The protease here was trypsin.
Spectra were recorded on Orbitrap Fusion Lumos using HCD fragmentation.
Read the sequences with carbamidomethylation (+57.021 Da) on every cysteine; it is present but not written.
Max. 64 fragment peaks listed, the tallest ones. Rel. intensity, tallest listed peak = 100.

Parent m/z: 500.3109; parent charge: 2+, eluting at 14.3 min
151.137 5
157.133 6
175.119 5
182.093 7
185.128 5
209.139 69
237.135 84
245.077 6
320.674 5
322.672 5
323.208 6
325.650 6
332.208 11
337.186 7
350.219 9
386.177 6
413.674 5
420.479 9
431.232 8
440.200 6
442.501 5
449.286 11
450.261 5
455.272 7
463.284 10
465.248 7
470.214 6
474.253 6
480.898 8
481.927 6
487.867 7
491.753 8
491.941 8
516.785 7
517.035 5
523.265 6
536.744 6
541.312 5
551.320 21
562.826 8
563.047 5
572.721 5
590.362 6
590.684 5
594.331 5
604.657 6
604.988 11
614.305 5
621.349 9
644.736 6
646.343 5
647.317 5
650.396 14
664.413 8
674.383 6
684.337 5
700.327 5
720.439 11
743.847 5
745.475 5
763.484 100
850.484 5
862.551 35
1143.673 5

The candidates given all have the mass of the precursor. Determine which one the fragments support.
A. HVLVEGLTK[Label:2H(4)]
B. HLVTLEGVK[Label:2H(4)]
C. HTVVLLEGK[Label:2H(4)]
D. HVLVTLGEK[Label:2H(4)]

(D)

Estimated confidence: 99%
Peak labels: 151.137 y1, 209.139 a2, 237.135 b2, 323.208 b6-H2O²⁺, 332.208 b6²⁺, 350.219 b3, 449.286 b4, 650.396 y6, 720.439 b7, 745.475 y7-H2O, 763.484 y7, 862.551 y8